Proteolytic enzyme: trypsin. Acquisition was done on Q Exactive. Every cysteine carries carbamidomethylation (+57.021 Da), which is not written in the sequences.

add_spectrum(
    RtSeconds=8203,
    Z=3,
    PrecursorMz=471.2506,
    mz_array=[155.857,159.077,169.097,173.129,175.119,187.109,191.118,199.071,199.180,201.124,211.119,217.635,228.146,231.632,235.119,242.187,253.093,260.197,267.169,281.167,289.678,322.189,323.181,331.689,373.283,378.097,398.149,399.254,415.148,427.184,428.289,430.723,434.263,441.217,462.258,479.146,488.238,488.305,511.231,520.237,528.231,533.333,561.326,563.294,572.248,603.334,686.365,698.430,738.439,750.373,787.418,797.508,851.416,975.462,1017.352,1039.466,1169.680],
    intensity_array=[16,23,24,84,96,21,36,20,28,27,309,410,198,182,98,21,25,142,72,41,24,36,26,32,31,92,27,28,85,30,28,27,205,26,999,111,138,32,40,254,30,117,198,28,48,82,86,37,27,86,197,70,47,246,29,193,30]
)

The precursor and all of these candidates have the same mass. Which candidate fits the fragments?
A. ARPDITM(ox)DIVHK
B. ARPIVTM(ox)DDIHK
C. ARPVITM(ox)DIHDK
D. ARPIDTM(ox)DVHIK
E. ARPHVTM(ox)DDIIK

Result: E, ARPHVTM(ox)DDIIK.

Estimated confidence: 99%
Explained peaks: y2 260.20, y3 373.28, y4 488.31, y5 603.33, y6 750.37, y7 851.42, b2 228.15, b4 462.26, b4²⁺ 231.63, b5 561.33, b5²⁺ 281.17, b6²⁺ 331.69, b9 1039.47, b9²⁺ 520.24, y2-H2O 242.19, y7-CH4SO 787.42, b2-NH3 211.12, b6-NH3²⁺ 323.18, b9-CH4SO 975.46, b9-H2O²⁺ 511.23, a4 434.26, a5 533.33, int(VT-CO) 173.13, int(VT) 201.12, int(PH) 235.12, int(M(ox)DD) 378.10, int(TM(ox)DD) 479.15